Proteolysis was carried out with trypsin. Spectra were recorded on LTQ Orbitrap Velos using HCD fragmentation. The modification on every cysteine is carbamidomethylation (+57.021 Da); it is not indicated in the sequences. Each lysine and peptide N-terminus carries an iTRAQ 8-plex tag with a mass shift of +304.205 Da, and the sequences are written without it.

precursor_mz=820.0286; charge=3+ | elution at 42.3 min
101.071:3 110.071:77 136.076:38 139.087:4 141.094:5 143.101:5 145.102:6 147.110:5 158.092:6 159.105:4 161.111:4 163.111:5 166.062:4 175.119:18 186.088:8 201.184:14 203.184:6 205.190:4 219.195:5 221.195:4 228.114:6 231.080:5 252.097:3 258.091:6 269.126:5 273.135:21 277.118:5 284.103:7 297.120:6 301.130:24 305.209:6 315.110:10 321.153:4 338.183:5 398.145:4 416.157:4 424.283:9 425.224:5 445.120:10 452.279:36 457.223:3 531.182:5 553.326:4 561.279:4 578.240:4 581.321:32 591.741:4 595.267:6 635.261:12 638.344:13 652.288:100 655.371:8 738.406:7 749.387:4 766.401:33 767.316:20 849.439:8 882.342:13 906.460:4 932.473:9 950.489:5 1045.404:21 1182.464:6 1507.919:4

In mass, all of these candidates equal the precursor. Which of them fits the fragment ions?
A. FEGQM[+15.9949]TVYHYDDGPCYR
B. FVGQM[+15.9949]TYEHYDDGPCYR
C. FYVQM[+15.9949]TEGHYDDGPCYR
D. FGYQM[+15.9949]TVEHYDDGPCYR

Candidate A: FEGQM[+15.9949]TVYHYDDGPCYR. b and y ion matches: 13 for A, 10 for B, 10 for C and 10 for D.

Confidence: 99%
Assignments: {"y1 +R": 175.119, "y2 +Y": 338.183, "y4 +PC": 595.267, "y5 +G": 652.288, "y6 +D": 767.316, "y7 +D": 882.342, "y8 +Y": 1045.404, "y9 +H": 1182.464, "y9(2+)": 591.741, "b1 +F": 452.279, "b2 +E": 581.321, "b3 +G": 638.344, "b4 +Q": 766.401, "y1-NH3": 158.092, "y2-NH3": 321.153, "y4-NH3": 578.240, "y5-NH3": 635.261, "b5-CH4SO": 849.439, "b6-CH4SO": 950.489, "a1": 424.283, "a2": 553.326, "a4": 738.406, "internal GQ": 186.088, "internal PC": 258.091, "internal YH-CO": 273.135, "internal YH": 301.130, "internal GPC": 315.110, "internal HYD": 416.157, "internal HYDD": 531.182, "immonium Q": 101.071, "immonium H": 110.071, "immonium Y": 136.076, "intact tag": 305.209}